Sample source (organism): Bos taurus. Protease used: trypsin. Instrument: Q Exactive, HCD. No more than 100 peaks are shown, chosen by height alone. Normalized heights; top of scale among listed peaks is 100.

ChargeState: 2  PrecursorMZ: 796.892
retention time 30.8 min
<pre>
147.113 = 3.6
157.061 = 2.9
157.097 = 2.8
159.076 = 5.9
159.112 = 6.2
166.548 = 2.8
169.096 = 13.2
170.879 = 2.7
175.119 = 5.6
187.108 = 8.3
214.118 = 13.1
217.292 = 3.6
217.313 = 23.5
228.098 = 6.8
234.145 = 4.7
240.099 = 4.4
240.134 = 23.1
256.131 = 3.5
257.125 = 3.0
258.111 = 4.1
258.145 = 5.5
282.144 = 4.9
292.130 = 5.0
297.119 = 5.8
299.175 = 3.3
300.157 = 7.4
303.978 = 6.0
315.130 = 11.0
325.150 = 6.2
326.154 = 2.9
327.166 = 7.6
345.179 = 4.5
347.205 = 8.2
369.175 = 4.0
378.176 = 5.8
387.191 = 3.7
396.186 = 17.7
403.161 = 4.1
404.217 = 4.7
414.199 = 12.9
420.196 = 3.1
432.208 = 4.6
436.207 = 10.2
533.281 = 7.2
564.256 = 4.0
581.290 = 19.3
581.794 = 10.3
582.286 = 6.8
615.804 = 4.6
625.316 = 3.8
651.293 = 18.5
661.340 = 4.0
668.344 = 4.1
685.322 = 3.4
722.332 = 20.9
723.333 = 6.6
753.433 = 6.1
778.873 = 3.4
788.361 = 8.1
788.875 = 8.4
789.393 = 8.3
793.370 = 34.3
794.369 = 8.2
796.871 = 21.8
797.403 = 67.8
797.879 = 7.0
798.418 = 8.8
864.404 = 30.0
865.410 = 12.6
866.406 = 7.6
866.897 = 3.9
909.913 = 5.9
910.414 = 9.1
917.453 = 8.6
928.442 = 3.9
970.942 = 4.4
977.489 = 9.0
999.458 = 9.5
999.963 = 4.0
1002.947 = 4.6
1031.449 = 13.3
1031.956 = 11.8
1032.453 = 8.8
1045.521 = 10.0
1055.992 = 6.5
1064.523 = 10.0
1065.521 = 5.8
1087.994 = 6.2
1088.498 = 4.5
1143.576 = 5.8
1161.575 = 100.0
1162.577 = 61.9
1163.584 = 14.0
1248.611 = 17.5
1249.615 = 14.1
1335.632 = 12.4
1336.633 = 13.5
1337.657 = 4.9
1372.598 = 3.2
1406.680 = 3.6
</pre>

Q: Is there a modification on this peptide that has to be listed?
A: Modifications to report: none.

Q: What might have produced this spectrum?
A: VSASSPSLAAASQSDSK
Certainty: confident, 99%
Not ruled out: nothing close

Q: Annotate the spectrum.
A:
- y1+, 147.113
- y2+, 234.145
- y4+, 436.207
- y5+, 564.256
- y6+, 651.293
- y7+, 722.332
- y8+, 793.370
- y9+, 864.404
- y10+, 977.489
- y11+, 1064.523
- y12+, 1161.575
- y12++, 581.290
- y13+, 1248.611
- y14+, 1335.632
- y15+, 1406.680
- b2+, 187.108
- b3+, 258.145
- b4+, 345.179
- b5+, 432.208
- y12-H2O+, 1143.576
- y13-H2O++, 615.804
- b2-H2O+, 169.096
- b3-H2O+, 240.134
- b4-H2O+, 327.166
- b5-H2O+, 414.199
- a2+, 159.112
- a5+, 404.217
- internal SA, 159.076
- internal AAA, 214.118
- y12++ M+1, 581.794
- y7+ M+1, 723.333
- y8+ M+1, 794.369
- y9+ M+1, 865.410
- y9+ M+2, 866.406
- y11+ M+1, 1065.521
- y12+ M+1, 1162.577
- y12+ M+2, 1163.584
- y13+ M+1, 1249.615
- y14+ M+1, 1336.633

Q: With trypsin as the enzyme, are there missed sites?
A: No site was missed.

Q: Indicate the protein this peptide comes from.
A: Glucocorticoid receptor (NR3C1, A0A3Q1M7I4), residues 42 to 58 (not unique: other genes encoding it, 1).